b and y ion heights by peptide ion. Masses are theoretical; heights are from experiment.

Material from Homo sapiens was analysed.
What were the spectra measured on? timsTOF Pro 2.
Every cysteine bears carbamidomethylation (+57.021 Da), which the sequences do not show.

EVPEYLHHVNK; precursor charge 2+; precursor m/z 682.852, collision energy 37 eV
261.156(0.80) [y2]|497.283(0.65) [y4]|618.277(1.00) [b5]|910.489(0.64) [y7]|1039.532(0.56) [y8]|1136.585(0.56) [y9]

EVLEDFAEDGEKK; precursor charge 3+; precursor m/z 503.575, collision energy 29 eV
275.208(0.57) [y2]|388.693(0.87) [y7^2+]|461.272(0.37) [y4]|462.227(0.72) [y8^2+]|519.741(0.99) [y9^2+]|576.299(0.07) [y5]|
584.262(0.66) [y10^2+]|586.272(0.28) [b5]|640.804(0.55) [y11^2+]|705.341(0.65) [y6]|733.340(0.22) [b6]|776.378(1.00) [y7]|
923.447(0.80) [y8]|1038.474(0.57) [y9]|1167.516(0.43) [y10]

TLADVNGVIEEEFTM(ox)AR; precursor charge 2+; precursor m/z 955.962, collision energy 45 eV
401.203(0.29) [b4]|494.239(1.00) [y4]|614.314(0.45) [b6]|770.350(0.88) [y6]|770.404(0.64) [b8]|899.393(0.76) [y7]|
1028.435(0.58) [y8]|1141.519(0.60) [y9]|1141.573(0.40) [b11]|1240.588(0.12) [y10]|1510.721(0.49) [y13]

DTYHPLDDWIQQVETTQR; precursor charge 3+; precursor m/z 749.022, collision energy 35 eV
431.225(0.70) [y7^2+]|505.273(0.72) [y4]|551.796(0.77) [y9^2+]|572.241(0.97) [b9^2+]|634.315(0.40) [y5]|692.812(0.71) [b11^2+]|
733.384(0.71) [y6]|806.376(0.77) [b13^2+]|861.442(0.75) [y7]|957.395(0.63) [b8]|989.501(1.00) [y8]|1143.474(0.48) [b9]|
1256.558(0.18) [b10]

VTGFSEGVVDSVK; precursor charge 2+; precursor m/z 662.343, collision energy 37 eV
258.145(0.51) [b3]|333.213(0.67) [y3]|448.240(0.37) [y4]|547.309(0.39) [y5]|621.288(0.60) [b6]|646.377(0.41) [y6]|
678.309(0.33) [b7]|703.398(0.78) [y7]|777.378(0.38) [b8]|832.441(0.52) [y8]|876.446(0.53) [b9]|919.473(1.00) [y9]|
991.473(0.59) [b10]|1066.542(0.56) [y10]|1123.563(0.98) [y11]|1224.611(0.18) [y12]

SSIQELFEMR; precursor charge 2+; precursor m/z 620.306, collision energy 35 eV
306.159(0.65) [y2]|435.202(0.73) [y3]|582.270(0.60) [y4]|695.354(0.68) [y5]|824.397(1.00) [y6]|952.456(0.46) [y7]|
1065.540(0.50) [y8]

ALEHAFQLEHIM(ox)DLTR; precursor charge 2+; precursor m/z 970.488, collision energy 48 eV
451.230(0.50) [b4]|504.278(0.59) [y4]|522.267(0.88) [b5]|651.313(0.46) [y5]|669.336(0.62) [b6]|797.394(0.49) [b7]|
901.456(0.34) [y7]|1030.499(0.10) [y8]|1039.521(0.68) [b9]|1143.583(0.55) [y9]|1176.580(0.36) [b10]|1271.641(0.53) [y10]|
1289.664(1.00) [b11]|1418.710(0.71) [y11]|1551.726(0.43) [b13]

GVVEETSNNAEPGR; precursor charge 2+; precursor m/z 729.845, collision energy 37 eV
329.193(0.74) [y3]|385.208(0.46) [b4]|458.236(0.48) [y4]|514.251(0.70) [b5]|529.273(0.88) [y5]|615.298(0.43) [b6]|
643.316(0.47) [y6]|702.330(0.33) [b7]|757.359(0.13) [y7]|844.391(0.62) [y8]|945.438(1.00) [y9]|1001.453(0.38) [b10]|
1074.481(0.26) [y10]|1130.496(0.46) [b11]|1203.524(0.33) [y11]|1284.570(0.15) [b13]|1302.592(0.07) [y12]

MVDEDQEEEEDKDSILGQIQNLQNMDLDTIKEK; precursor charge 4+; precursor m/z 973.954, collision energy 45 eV
276.155(0.37) [y2]|346.143(0.52) [b3]|404.250(0.63) [y3]|475.186(0.56) [b4]|590.213(0.44) [b5]|618.382(0.40) [y5]|
667.835(0.39) [y11^2+]|718.271(0.54) [b6]|733.409(0.40) [y6]|781.398(0.50) [y13^2+]|840.315(0.61) [b14^2+]|845.427(0.41) [y14^2+]|
846.493(0.42) [y7]|847.314(0.47) [b7]|901.969(0.42) [y15^2+]|953.399(0.35) [b16^2+]|961.520(0.22) [y8]|994.510(1.00) [y17^2+]|
1092.561(0.39) [y9]|1107.594(0.59) [y19^2+]|1206.604(0.23) [y10]|1223.532(0.58) [b21^2+]|1234.442(0.15) [b10]|1280.074(0.30) [b22^2+]|
1334.662(0.18) [y11]|1524.158(0.54) [b26^2+]

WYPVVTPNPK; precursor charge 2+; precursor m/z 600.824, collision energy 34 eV
455.261(0.38) [y4]|556.309(0.21) [y5]|655.377(0.94) [y6]|746.387(0.79) [b6]|754.446(1.00) [y7]|851.499(0.79) [y8]

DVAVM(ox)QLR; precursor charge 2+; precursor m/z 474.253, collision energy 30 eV
215.103(0.64) [b2]|416.262(0.36) [y3]|563.297(1.00) [y4]|662.365(0.42) [y5]|733.403(0.77) [y6]